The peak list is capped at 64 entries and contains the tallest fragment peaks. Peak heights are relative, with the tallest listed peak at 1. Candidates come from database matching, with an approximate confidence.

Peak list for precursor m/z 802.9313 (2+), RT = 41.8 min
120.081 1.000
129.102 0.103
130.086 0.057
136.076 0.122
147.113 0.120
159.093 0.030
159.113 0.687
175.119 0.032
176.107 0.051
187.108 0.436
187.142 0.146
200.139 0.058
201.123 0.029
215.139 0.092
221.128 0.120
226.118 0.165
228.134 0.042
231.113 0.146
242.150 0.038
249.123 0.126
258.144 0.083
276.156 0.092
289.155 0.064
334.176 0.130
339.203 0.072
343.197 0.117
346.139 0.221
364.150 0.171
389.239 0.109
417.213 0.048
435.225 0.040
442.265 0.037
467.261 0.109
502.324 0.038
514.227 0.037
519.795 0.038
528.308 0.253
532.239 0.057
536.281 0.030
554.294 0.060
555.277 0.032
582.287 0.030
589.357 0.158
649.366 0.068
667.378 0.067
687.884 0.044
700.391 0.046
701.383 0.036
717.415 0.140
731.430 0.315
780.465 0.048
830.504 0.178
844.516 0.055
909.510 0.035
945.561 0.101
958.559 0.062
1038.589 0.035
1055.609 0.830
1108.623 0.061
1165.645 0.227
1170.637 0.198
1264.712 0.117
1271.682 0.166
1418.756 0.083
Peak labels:
imm. F	120.081
y9	1055.609
a2	159.113
b2	187.108
y9++	528.308
internal FTD-H2O	346.139
y10	1170.637
y7	830.504
internal FTD	364.150
y11	1271.682
internal PQ	226.118
y5	589.357
internal FT-H2O	231.113
y6	717.415
b3	334.176
internal FT	249.123
y1	147.113
internal FT-CO	221.128
internal PQLQ	467.261
y3	389.239
y1-H2O	129.102
y2	276.156
y2-H2O	258.144
y12	1418.756
internal PQL	339.203
internal PQLQSI	667.378
y8	958.559
internal PQLQS	554.294
b5-H2O	532.239
y1-NH3	130.086
b4-H2O	417.213
y6-NH3	700.391
b4	435.225
y4	502.324
internal QL	242.150
y9-NH3++	519.795
internal LQSI	442.265
y9-NH3	1038.589
internal SI	201.123
Peptide: SVFTDPQLQSIIEK
ID confidence: weak, 50%
Not ruled out: SVFTDPQLQSLIEK (weak, 50%)
Leucine and isoleucine cannot be told apart here.

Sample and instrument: Enzyme: trypsin. How were the spectra acquired? On Q Exactive HF, using HCD.